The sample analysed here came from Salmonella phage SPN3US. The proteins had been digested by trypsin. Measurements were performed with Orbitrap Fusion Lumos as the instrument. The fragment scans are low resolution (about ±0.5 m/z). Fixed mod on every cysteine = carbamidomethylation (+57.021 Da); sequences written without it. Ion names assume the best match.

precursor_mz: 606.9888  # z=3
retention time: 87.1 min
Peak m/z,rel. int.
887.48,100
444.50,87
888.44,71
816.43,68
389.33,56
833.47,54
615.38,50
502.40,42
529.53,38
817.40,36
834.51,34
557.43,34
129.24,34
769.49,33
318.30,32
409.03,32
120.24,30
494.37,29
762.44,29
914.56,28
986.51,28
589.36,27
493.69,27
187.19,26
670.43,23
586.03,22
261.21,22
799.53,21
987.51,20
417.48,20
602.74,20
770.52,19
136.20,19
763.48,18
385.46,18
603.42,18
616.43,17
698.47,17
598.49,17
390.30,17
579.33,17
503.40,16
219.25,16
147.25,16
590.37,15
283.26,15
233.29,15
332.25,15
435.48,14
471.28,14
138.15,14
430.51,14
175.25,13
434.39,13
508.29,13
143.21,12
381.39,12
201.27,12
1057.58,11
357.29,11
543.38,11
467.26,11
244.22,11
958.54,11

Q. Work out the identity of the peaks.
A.
ion	m/z
y1	147.25
y2	261.21
y3	318.30
y4	389.33
y6	615.38
y7	762.44
y8	833.47
y8 2+	417.48
y9 2+	467.26
b3	434.39
b7	816.43
b7 2+	409.03
b8	887.48
b8 2+	444.50
b9	986.51
b10	1057.58
b10 2+	529.53
b11 2+	602.74
b8-H2O 2+	435.48
y5 or y10 2+	502.40
immonium Y	136.20
y4 M+1	390.30
y6 M+1	616.43
y7 M+1	763.48
b7 M+1	817.40
y8 M+1	834.51
b8 M+1	888.44
b9 M+1	987.51

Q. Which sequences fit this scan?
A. {"NYRPVADAVAM(ox)LLAGNK": "99%"}

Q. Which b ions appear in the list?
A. b3, b7, b8, b9, b10 and b11.

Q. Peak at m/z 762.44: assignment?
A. m/z 762.44 is assigned as y7, that is, the last 7 residues (MLLAGNK), charge 1+.